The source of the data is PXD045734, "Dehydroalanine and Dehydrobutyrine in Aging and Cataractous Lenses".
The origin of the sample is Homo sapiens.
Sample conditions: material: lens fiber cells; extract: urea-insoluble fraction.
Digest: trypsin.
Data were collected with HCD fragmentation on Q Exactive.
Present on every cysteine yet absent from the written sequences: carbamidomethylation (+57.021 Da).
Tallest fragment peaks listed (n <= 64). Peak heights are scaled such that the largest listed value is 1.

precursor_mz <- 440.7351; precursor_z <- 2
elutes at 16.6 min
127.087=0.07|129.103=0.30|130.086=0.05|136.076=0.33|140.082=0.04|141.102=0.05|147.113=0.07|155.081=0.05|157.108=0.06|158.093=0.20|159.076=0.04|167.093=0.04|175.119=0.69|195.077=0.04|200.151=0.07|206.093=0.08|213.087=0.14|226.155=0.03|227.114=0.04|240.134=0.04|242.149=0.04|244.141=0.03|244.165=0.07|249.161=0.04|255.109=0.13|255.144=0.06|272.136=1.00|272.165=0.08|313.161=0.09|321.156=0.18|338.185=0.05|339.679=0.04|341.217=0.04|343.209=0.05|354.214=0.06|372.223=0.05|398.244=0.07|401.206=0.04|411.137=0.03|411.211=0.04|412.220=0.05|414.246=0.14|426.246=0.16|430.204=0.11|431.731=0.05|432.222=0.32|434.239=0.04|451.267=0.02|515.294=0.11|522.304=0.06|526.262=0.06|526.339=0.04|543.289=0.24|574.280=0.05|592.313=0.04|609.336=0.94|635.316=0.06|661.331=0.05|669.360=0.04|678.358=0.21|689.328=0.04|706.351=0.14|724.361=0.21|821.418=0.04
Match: RDSALYR
Reliability: 99%
Other candidates: none close
Chemical formula: C37H61N13O12 | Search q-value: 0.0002 | Protein: Junctional adhesion molecule C (JAM3, Q9BX67) | Protein positions: 108-114 | Taxon: Homo sapiens | Precursor neutral mass: 879.456 Da | Stretches of unproven order: none
Fragment matches:
136.076: imm Y
157.108: y1-18
158.093: y1-17
159.076: internal SA
175.119: y1
244.141: a2
255.109: b2-17
272.136: b2
321.156: y2-17
338.185: y2
430.204: b4
431.731: prec-18^2
432.222: prec-17^2
434.239: y3-17
451.267: y3
515.294: a5
522.304: y4
526.262: b5-17
543.289: b5
592.313: y5-17
609.336: y5
678.358: a6
689.328: b6-17
706.351: b6
724.361: y6